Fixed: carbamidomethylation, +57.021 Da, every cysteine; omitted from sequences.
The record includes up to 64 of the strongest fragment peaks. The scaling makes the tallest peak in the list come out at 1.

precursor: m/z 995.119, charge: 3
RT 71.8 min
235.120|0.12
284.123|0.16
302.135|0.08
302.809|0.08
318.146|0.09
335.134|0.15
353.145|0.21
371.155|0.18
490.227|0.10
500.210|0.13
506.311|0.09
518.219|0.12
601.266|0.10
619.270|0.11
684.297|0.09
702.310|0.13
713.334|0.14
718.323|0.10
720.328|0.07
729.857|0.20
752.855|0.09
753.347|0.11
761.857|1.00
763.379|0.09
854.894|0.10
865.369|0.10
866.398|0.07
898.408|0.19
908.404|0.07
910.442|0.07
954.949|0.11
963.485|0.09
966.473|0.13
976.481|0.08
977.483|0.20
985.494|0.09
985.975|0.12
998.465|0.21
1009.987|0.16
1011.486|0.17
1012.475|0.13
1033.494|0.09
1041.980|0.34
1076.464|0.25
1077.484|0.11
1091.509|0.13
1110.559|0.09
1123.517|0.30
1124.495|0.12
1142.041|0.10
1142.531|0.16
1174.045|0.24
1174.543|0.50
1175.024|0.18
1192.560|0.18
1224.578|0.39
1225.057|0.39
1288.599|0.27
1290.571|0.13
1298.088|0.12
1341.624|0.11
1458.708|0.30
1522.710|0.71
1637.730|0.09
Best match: EATSFTTYSSLSADPHNYTM[+15.9949]QEFALR, 0.99
Theoretical neutral mass: 2982.3342 Da
Intensity explained: 69%
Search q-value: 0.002
Taxon: Mus musculus
Neutral mass: 2982.335 Da
Termini: one end was not made by the enzyme
Annotation: y4 506.311; y7 +M[+15.9949]QE 910.442; y8 +T 1011.486; y9 +Y 1174.543; y10 +N 1288.599; y11++ +H 713.334; y12 +P 1522.710; y12++ 761.857; y13 +D 1637.730; y14++ +A 854.894; y15++ +S 898.408; y16++ +L 954.949; y17++ +S 998.465; y18++ +S 1041.980; y19++ +Y 1123.517; y20++ +T 1174.045; y21++ +T 1224.578; y22++ +F 1298.088; y23++ +S 1341.624; b3 +EAT 302.135; b21++ 1175.024; y9-CH4SO 1110.559; y12-CH4SO 1458.708; y12-CH4SO++ 729.857; y12-H2O++ 752.855; y12-NH3++ 753.347; y17-CH4SO++ 966.473; y18-CH4SO++ 1009.987; y19-CH4SO++ 1091.509; y20-CH4SO++ 1142.041; y21-CH4SO++ 1192.560; b3-H2O 284.123; b4-H2O 371.155; b5-H2O 518.219; b6-H2O 619.270; b7-H2O 720.328; int. PH 235.120

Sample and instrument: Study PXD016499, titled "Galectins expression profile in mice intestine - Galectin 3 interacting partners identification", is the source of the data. The biological material was derived from Mus musculus. Sample details: strain: C57BL/6; material: jejunum enterocytes. The digestion used trypsin. The fragments were produced by HCD.